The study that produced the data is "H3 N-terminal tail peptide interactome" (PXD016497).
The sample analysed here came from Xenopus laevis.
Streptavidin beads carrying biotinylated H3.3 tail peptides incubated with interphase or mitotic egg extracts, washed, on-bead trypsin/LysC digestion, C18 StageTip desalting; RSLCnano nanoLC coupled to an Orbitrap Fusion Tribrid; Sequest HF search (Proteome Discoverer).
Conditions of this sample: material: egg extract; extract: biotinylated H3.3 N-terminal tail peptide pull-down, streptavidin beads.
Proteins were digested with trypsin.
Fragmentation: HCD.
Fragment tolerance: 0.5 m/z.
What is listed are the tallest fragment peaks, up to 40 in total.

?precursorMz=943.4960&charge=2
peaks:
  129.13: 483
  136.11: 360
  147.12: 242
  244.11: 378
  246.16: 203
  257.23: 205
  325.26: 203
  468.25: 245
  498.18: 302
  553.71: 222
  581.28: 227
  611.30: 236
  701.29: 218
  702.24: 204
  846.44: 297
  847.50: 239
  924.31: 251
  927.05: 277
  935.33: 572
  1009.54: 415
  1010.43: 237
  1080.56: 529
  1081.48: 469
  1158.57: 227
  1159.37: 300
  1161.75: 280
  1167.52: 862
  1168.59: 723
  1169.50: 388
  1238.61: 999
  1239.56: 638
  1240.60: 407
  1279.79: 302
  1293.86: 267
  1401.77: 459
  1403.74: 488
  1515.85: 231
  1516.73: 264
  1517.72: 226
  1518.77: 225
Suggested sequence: VGLTNYASAYCTGLLLAR (90%)
Mods: none; Calculated mass: 1884.9768 Da; Mass error: +0.4 ppm; Bond coverage: 8 of 17; Neutral mass: 1884.977 Da
Annotation: {"a2+": 129.13, "imm Y": 136.11, "y2+": 246.16, "b5-NH3+": 468.25, "y12-H2O++ or y12-NH3++": 611.30, "b7-H2O+": 701.29, "y8+": 846.44, "parent-NH3++": 935.33, "y9+": 1009.54, "y9+ isotope": 1010.43, "y10+": 1080.56, "y11+": 1167.52, "y11+ isotope": 1168.59, "y12+": 1238.61, "y12+ isotope": 1239.56, "y13+": 1401.77, "y14+": 1515.85, "y14+ isotope": 1516.73}